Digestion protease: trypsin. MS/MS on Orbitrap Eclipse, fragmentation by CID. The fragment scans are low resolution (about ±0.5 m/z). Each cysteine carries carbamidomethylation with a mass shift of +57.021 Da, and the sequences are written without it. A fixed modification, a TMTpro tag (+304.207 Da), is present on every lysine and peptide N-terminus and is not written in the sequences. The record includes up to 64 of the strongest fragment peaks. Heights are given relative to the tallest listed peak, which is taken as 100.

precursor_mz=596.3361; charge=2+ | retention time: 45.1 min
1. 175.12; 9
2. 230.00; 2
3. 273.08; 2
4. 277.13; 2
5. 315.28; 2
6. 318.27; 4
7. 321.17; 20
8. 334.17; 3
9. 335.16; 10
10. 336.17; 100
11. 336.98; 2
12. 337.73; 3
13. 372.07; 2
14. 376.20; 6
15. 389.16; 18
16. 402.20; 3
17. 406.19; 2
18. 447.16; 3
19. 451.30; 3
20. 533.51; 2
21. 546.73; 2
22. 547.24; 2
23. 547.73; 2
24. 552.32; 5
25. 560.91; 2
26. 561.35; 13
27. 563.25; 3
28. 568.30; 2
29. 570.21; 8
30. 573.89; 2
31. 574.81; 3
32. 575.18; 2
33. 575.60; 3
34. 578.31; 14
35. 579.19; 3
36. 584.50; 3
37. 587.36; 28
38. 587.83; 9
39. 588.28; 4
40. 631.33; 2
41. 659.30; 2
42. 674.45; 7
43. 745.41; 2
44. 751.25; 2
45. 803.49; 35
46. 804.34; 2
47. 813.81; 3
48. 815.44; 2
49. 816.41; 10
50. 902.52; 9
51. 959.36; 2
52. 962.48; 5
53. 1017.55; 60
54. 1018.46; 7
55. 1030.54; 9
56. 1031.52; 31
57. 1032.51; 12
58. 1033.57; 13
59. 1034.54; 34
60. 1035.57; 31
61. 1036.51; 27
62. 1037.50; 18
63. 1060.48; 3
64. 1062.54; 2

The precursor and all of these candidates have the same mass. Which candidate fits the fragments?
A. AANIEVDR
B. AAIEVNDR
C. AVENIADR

AANIEVDR, listed as A. The matched b and y ions number 12 for A, 7 for B and 6 for C.

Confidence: 99%
Peak labels:
- y1, 175.12
- y2-17, 273.08
- b1, 376.20
- y3, 389.16
- b2, 447.16
- b3, 561.35
- parent-18^2, 587.36
- b4, 674.45
- b5, 803.49
- b5 isotope, 804.34
- y7, 816.41
- b6, 902.52
- b7, 1017.55
- b7 isotope, 1018.46